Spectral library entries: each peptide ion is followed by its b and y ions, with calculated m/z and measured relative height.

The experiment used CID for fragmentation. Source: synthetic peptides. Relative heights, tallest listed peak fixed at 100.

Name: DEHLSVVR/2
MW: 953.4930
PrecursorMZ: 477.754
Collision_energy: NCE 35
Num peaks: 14
175.119 6 y1
245.077 2 b2
274.187 5 y2
355.719 100 y6(2+)
373.256 9 y3
382.136 29 b3
420.240 18 y7(2+)
460.288 89 y4
495.220 11 b4
573.372 52 y5
582.252 4 b5
681.320 1 b6
710.431 9 y6
780.389 4 b7

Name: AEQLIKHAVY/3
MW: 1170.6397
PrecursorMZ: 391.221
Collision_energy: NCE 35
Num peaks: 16
182.081 26 y1
201.087 25 b2
281.150 3 y2
309.174 2 y5(2+)
329.146 5 b3
365.716 4 y6(2+)
410.737 1 b7(2+)
422.258 12 y7(2+)
442.230 2 b4
446.256 11 b8(2+)
486.287 100 y8(2+)
495.790 57 b9(2+)
550.809 38 y9(2+)
555.314 4 b5
617.341 3 y5
730.425 2 y6

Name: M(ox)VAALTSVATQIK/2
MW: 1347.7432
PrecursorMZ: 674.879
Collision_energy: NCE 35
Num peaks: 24
247.111 14 b2
260.197 6 y2
318.148 30 b3
373.724 2 y7(2+)
388.255 10 y3
389.185 25 b4
489.303 50 y4
502.269 34 b5
551.827 1 y11(2+)
560.340 43 y5
603.317 23 b6
659.409 19 y6
690.349 6 b7
746.441 51 y7
789.417 12 b8
847.488 100 y8
860.455 25 b9
960.572 57 y9
961.502 33 b10
1031.609 53 y10
1089.561 8 b11
1102.647 57 y11
1201.715 3 y12
1202.645 17 b12

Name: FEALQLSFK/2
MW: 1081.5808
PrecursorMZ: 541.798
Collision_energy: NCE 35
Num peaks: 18
247.652 1 y4(2+)
277.118 38 b2
294.181 5 y2
311.682 2 y5(2+)
348.155 13 b3
381.213 9 y3
403.742 1 y7(2+)
461.239 7 b4
468.263 3 y8(2+)
494.297 12 y4
589.298 5 b5
622.356 19 y5
702.382 7 b6
735.440 18 y6
789.414 5 b7
806.477 100 y7
935.520 5 y8
936.483 4 b8

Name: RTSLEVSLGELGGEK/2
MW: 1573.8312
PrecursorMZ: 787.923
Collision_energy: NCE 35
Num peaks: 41
258.156 9 b2
276.155 3 y2
333.177 10 y3
345.188 3 b3
387.211 4 b7(2+)
390.198 30 y4
401.719 2 y8(2+)
443.753 2 b8(2+)
445.235 2 y9(2+)
458.272 6 b4
472.264 3 b9(2+)
494.769 2 y10(2+)
503.282 52 y5
536.785 2 b10(2+)
559.290 7 y11(2+)
587.315 48 b5
593.327 3 b11(2+)
615.832 5 y12(2+)
621.838 5 b12(2+)
632.325 9 y6
650.349 3 b13(2+)
659.348 5 y13(2+)
686.383 40 b6
689.346 35 y7
709.872 3 y14(2+)
714.870 5 b14(2+)
773.415 25 b7
802.430 12 y8
886.499 30 b8
889.463 31 y9
943.521 20 b9
988.531 24 y10
1072.563 100 b10
1117.573 8 y11
1185.647 40 b11
1230.658 3 y12
1242.669 22 b12
1299.690 18 b13
1317.690 4 y13
1418.737 5 y14
1428.733 35 b14

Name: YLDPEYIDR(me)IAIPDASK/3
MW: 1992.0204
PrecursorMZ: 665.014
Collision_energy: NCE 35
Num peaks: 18
277.155 8 b2
305.182 1 y3
392.182 11 b3
517.262 3 y5
550.309 1 y10(2+)
590.288 1 b9(2+)
606.851 2 y11(2+)
630.346 1 y6
646.830 4 b10(2+)
682.348 2 b11(2+)
688.383 3 y12(2+)
701.383 2 y7
738.890 2 b12(2+)
752.904 2 y13(2+)
801.430 65 y14(2+)
858.944 100 y15(2+)
880.449 3 b15(2+)
915.486 5 y16(2+)

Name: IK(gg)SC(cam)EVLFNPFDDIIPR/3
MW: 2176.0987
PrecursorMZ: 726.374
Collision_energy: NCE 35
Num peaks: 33
272.172 57 y2
356.229 5 b2
366.671 1 b5(2+)
385.256 26 y3
416.205 3 b6(2+)
438.235 1 y7(2+)
443.261 2 b3
472.747 6 b7(2+)
486.761 43 y8(2+)
498.340 14 y4
543.783 23 y9(2+)
546.281 22 b8(2+)
603.292 37 b4
613.367 18 y5
617.317 12 y10(2+)
651.829 8 b10(2+)
673.859 11 y11(2+)
732.334 3 b5
782.877 10 b12(2+)
831.403 22 b6
840.390 8 b13(2+)
867.930 2 y14(2+)
875.462 13 y7
896.932 41 b14(2+)
911.446 4 y15(2+)
944.487 35 b7
953.474 100 b15(2+)
972.515 59 y8
1002.001 2 b16(2+)
1086.558 19 y9
1091.555 18 b8
1205.598 15 b9
1233.626 5 y10

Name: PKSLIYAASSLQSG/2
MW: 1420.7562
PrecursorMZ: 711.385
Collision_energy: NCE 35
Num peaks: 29
226.155 5 b2
291.130 11 y3
313.187 3 b3
387.231 2 b7(2+)
404.214 3 y4
422.750 1 b8(2+)
426.271 9 b4
466.266 2 b9(2+)
491.246 5 y5
509.782 2 b10(2+)
539.355 60 b5
566.324 5 b11(2+)
578.278 23 y6
630.353 49 b12(2+)
649.315 24 y7
662.859 6 y13(2+)
673.869 100 b13(2+)
702.419 88 b6
720.352 4 y8
773.456 60 b7
844.493 69 b8
883.416 48 y9
931.525 23 b9
996.500 7 y10
1018.557 13 b10
1109.584 2 y11
1131.641 30 b11
1196.616 2 y12
1259.699 7 b12

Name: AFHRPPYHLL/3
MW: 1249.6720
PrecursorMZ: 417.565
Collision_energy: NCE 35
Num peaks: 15
132.102 4 y1
191.626 14 y3(2+)
219.113 5 b2
245.186 4 y2
256.640 2 b4(2+)
356.172 3 b3
370.211 5 y6(2+)
382.245 3 y3
448.261 11 y7(2+)
503.754 41 b8(2+)
512.273 3 b4
516.791 100 y8(2+)
560.296 23 b9(2+)
590.325 4 y9(2+)
739.414 5 y6

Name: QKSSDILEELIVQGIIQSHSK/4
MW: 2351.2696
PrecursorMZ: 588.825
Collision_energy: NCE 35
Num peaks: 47
229.622 1 y4(2+)
330.172 5 b6(2+)
333.186 1 y9(3+)
344.193 3 b3
350.193 2 y6(2+)
366.208 2 y10(3+)
371.204 3 y3
386.714 16 b7(2+)
403.903 3 y11(3+)
431.225 2 b4
435.246 7 y8(2+)
441.598 5 y12(3+)
451.235 14 b8(2+)
458.236 5 y4
484.612 5 y13(3+)
499.275 11 y9(2+)
515.756 17 b9(2+)
527.626 15 y14(3+)
546.252 9 b5
548.809 28 y10(2+)
565.321 28 y15(3+)
572.298 36 b10(2+)
603.016 2 y16(3+)
605.351 33 y11(2+)
628.840 7 b11(2+)
641.358 7 y17(3+)
659.336 20 b6
661.893 27 y12(2+)
670.369 7 y18(3+)
678.374 5 b12(2+)
699.378 6 y6
707.051 2 b19(3+)
726.414 59 y13(2+)
736.062 5 b20(3+)
742.404 4 b13(2+)
770.914 3 b14(2+)
772.420 11 b7
790.936 100 y14(2+)
812.462 2 y7
827.457 2 b15(2+)
847.478 20 y15(2+)
869.484 5 y8
883.999 2 b16(2+)
901.463 3 b8
991.544 1 b18(2+)
1030.505 4 b9
1048.565 2 y19(2+)